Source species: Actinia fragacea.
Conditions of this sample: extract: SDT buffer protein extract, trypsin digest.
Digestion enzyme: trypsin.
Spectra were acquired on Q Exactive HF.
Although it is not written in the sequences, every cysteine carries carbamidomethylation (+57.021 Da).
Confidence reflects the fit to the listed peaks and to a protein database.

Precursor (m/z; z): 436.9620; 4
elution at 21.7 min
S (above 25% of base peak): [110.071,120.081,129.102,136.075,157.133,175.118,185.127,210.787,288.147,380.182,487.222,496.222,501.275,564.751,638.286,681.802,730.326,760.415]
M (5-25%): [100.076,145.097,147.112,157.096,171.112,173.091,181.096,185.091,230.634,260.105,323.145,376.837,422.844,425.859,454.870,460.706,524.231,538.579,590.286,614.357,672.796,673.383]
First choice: IATPSFHASEEDRER, near certain, 99%
Formula: C73H113N23O27 | Error: +0.7 ppm | Protein match: Trichohyalin-like isoform X1 (LOC116302387, A0A6P8IMB6) | Location: 1216-1230 | Measured neutral mass: 1743.819 Da | Order not fixed by the main ion series: I1-A2, S9-E11, R13-E14
Peak identities:
110.07 → imm. H
120.08 → imm. F
145.10 → int AT-CO
157.10 → int PS-CO
157.13 → a2
173.09 → int AT
175.12 → y1
185.09 → int PS
185.13 → b2
230.63 → y3++
288.15 → y4++
376.84 → y9+++
425.86 → y10+++
454.87 → y11+++
460.71 → y7++
487.22 → y12+++
496.22 → y8++
564.75 → y9++
638.29 → y10++
672.80 → y11-H2O++
681.80 → y11++
730.33 → y12++